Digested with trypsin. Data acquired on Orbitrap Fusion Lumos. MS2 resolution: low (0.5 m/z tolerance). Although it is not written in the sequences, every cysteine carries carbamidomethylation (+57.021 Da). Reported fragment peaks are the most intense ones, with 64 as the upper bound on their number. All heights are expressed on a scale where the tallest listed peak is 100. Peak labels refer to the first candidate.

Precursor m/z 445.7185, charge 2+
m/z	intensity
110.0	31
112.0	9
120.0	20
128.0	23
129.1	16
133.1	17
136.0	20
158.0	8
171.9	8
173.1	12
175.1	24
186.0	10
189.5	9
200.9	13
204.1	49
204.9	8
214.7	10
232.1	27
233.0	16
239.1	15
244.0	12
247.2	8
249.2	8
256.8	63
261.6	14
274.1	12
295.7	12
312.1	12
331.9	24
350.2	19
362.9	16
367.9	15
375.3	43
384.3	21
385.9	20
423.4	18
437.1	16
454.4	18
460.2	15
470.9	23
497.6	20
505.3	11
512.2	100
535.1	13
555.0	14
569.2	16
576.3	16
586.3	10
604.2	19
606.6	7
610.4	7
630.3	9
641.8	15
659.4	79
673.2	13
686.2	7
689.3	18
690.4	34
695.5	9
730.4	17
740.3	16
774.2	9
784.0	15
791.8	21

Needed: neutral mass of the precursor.
Multiplying (m/z − 1.00728) by 2 gives a neutral mass of 889.422 Da.

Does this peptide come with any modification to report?
No, none.

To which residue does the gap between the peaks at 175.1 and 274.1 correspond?
Delta = 99.0; match: valine (V) (residue mass 99.1).

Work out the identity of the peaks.
m/z 110.0: imm(H)
m/z 120.0: imm(F)
m/z 133.1: a1+
m/z 158.0: y1-NH3+
m/z 175.1: y1+
m/z 204.1: a2+
m/z 232.1: b2+
m/z 256.8: y4++
m/z 274.1: y2+
m/z 375.3: y3+
m/z 512.2: y4+
m/z 659.4: y5+
m/z 730.4: y6+

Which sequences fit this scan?
CAFHTVR - high, 99%

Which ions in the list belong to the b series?
b2.

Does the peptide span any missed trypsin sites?
No.

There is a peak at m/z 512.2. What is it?
m/z: 512.2 | Ion: y4+ | Description: the last 4 residues (HTVR), charge 1+